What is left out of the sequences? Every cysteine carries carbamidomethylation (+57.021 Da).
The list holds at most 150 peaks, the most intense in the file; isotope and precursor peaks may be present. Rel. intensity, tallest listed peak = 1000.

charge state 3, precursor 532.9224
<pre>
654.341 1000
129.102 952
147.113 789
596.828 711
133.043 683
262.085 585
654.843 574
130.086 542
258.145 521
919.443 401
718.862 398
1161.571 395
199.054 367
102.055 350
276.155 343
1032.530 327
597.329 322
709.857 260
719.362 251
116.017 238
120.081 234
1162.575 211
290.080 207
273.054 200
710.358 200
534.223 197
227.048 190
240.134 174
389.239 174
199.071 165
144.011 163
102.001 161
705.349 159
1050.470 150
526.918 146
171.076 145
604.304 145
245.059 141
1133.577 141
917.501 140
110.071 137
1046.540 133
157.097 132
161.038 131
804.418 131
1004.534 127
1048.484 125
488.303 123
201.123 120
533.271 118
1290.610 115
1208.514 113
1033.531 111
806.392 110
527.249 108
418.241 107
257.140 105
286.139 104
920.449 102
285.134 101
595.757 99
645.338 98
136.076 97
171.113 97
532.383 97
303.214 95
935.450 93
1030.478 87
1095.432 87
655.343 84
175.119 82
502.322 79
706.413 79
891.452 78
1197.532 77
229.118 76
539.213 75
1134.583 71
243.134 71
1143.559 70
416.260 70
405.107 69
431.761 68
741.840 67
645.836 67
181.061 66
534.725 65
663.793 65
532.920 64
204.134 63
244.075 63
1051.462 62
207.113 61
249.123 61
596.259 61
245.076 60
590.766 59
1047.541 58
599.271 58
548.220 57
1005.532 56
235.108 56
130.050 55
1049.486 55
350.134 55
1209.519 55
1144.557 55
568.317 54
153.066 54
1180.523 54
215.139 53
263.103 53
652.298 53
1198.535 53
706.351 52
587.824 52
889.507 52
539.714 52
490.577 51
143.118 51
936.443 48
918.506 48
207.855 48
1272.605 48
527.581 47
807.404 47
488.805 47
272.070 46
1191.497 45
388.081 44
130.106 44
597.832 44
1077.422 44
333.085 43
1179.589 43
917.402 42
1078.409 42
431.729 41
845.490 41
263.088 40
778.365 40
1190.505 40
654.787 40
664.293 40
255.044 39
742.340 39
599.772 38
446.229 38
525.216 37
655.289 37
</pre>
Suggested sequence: CEDGCIRGFLLEK, near certain, 99%
Calculated mass: 1595.7436 Da; Mass error: +1.1 ppm; Backbone bonds with an ion: 11 of 12; Organism: Homo sapiens; Residues whose order the peaks leave open: G8-F9
Fragment ions: y11++ (654.341), y1-H2O (129.102), y1 (147.113), y10++ (596.828), a1 (133.043), a2 (262.085), y11++ iso1 (654.843), y1-NH3 (130.086), y2-H2O (258.145), y12++ (718.862), imm(E) (102.055), y2 (276.155), y10++ iso1 (597.329), y12-H2O++ (709.857), y12++ iso1 (719.362), imm(F) (120.081), b2 (290.080), y12-H2O++ iso1 (710.358), y3 (389.239), prec-H2O+++ (526.918), y8++ (488.303), b10 (1208.514), prec-H2O+++ iso1 (527.249), b10-H2O++ (595.757), y11-H2O++ (645.338), b9 (1095.432), y11++ iso2 (655.343), y4 (502.322), y6 (706.413), b9-H2O++ (539.213), LE internal (243.134), b3 (405.107), y7++ (431.761), y11-H2O++ iso1 (645.836), prec+++ (532.920), b10-H2O++ iso1 (596.259), ED internal (245.076), b9++ (548.220), b10 iso1 (1209.519), y9++ (568.317), a10 (1180.523), LE-CO internal (215.139), b11-H2O++ (652.298), y10-H2O++ (587.824), b9-H2O++ iso1 (539.714), prec-H2O+++ iso2 (527.581), y8++ iso1 (488.805), b2-H2O (272.070), b10-NH3 (1191.497), y1-H2O iso1 (130.106), y10++ iso2 (597.832), b9-H2O (1077.422), DGC internal (333.085), b9-NH3 (1078.409), y7-NH3 (845.490), a2 iso1 (263.088), b10-H2O (1190.505)

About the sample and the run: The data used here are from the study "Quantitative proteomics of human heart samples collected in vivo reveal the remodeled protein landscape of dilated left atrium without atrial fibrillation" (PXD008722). organism=Homo sapiens. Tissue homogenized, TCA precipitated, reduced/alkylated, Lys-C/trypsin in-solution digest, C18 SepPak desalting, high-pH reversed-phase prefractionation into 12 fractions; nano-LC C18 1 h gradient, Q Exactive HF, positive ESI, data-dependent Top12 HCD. Sample details: material: right atrium biopsy; clinical group: mitral valve regurgitation; fraction: 11. Proteolysis was carried out with trypsin. Fragmentation | HCD.